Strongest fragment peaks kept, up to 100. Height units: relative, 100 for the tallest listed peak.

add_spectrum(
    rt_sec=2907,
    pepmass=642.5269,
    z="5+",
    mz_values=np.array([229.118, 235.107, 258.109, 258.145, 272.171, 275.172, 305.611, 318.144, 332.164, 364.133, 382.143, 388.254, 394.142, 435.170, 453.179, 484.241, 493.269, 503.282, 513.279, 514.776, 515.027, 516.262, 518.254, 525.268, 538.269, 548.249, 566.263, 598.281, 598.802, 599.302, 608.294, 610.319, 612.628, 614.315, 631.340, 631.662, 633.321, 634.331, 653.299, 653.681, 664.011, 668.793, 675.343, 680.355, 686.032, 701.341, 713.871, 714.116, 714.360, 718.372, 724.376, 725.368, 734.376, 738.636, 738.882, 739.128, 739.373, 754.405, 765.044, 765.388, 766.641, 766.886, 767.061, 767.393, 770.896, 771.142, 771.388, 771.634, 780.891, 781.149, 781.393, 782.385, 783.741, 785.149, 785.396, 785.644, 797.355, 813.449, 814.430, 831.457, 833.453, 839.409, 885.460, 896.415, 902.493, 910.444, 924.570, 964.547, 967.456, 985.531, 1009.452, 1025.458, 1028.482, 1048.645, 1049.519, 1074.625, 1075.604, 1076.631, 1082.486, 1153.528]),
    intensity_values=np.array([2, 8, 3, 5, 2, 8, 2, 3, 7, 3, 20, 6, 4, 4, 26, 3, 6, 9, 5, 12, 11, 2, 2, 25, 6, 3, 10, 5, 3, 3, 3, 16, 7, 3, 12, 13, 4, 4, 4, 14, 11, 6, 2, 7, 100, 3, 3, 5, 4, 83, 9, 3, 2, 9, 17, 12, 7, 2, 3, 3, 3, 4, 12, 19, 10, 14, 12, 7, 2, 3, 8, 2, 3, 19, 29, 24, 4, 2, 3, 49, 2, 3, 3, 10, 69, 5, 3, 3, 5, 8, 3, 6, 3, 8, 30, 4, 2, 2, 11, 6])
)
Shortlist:
  AGEVRPNGEGADPGGGRSYGGFRPLPSALPNR (prob. 90%)
Modifications: none
Elemental formula: C137H214N46O44
Calculated mass: 3207.5922 Da
Mass error: +1.8 ppm
Explained intensity: 21%
Bonds covered: 10 of 31
Identified fragments:
| m/z | ion |
|---|---|
| 258.11 | b3 |
| 484.24 | b10 2+ |
| 513.28 | b5 |
| 610.32 | b6 |
| 653.68 | y19 3+ |
| 686.03 | y20 3+ |
| 724.38 | b7 |
| 767.06 | y23 3+ |
| 767.39 | y23 3+ isotope |
| 781.39 | b8 |
| 910.44 | b9 |
| 964.55 | y9 |
| 967.46 | b10 |
| 1153.53 | b12 |
Another precursor seems to contribute: SFM(ox)ALSQDIQK [z=2] - b2 235.11, y2 275.17, b3 382.14, y3 388.25, b4 453.18, y4 503.28, b5 566.26, y5 631.34, b6 653.30, y6 718.37, y7 831.46, y8 902.49

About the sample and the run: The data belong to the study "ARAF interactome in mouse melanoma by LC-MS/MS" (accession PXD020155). The sample under study is from Mus musculus. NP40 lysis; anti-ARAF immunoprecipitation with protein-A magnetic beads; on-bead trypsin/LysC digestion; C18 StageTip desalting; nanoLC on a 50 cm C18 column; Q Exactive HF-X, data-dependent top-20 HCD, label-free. Conditions of this sample: strain: NRAS-mutated mouse melanoma cells; material: cultured melanoma cells; medium: HAM F-12 with 10% fetal bovine serum; extract: anti-ARAF immunoprecipitation, on-bead tryptic digest. The peptides come from proteins digested with trypsin. Instrument = Q Exactive HF-X; fragmentation = HCD.